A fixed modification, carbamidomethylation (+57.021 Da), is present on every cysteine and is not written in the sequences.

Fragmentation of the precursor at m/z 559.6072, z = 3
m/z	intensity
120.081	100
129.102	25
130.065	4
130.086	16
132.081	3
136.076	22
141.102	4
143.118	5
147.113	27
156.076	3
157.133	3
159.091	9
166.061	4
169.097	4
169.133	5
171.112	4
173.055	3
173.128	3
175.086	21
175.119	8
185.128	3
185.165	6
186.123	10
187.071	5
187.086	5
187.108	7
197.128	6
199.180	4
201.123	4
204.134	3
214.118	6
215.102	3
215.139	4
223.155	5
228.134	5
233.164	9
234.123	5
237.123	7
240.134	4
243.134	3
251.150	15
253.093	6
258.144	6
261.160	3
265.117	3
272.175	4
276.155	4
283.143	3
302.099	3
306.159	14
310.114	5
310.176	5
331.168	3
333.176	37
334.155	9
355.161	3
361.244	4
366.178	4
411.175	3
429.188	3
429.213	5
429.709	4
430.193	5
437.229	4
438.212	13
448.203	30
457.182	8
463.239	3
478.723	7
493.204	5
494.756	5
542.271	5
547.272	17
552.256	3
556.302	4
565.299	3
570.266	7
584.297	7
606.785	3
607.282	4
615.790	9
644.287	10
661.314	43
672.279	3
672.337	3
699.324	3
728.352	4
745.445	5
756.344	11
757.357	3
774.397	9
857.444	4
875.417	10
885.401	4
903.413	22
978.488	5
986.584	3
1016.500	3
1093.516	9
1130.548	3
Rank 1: FWLHN(+0.98)GFINVDGEK
Confidence: 0.99
Also possible: none
Modified residues: deamidation on N5
Theoretical neutral mass: 1675.7995 Da
Mass error: +0.2 ppm
Share of listed intensity explained: 69%
Cleavages seen: 12 of 13
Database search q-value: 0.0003
Protein's organism: Acetivibrio thermocellus
Labelled peaks: 120.08 (immonium F), 129.10 (y1-H2O), 130.09 (y1-NH3), 147.11 (y1), 159.09 (immonium W), 173.06 (internal N(+0.98)G), 186.12 (internal NV-CO), 187.07 (internal GE), 187.11 (internal VD-CO), 214.12 (internal NV), 215.10 (internal VD), 223.16 (internal LH-CO), 228.13 (internal IN), 233.16 (internal FI-CO), 251.15 (internal LH), 253.09 (internal HN(+0.98)), 258.14 (y2-H2O), 261.16 (internal FI), 276.16 (y2), 302.10 (internal DGE), 306.16 (a2), 310.11 (internal HN(+0.98)G), 333.18 (y3), 334.16 (b2), 366.18 (internal LHN(+0.98)), 430.19 (y4-H2O), 437.23 (internal WLH), 448.20 (y4), 457.18 (internal HN(+0.98)GF), 547.27 (y5), 552.26 (internal WLHN(+0.98)), 556.30 (a4), 584.30 (b4), 607.28 (y11-NH3++), 615.79 (y11++), 644.29 (y6-NH3), 661.31 (y6), 672.34 (y12++), 699.32 (b5), 728.35 (a6), 756.34 (b6), 774.40 (y7), 875.42 (a7), 885.40 (b7-H2O), 903.41 (b7), 978.49 (y9), 1016.50 (b8), 1093.52 (y10), 1130.55 (b9)

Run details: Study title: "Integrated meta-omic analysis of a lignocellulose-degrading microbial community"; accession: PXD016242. The digestion used trypsin. For these measurements the instrument was Q Exactive and fragmentation was done by HCD.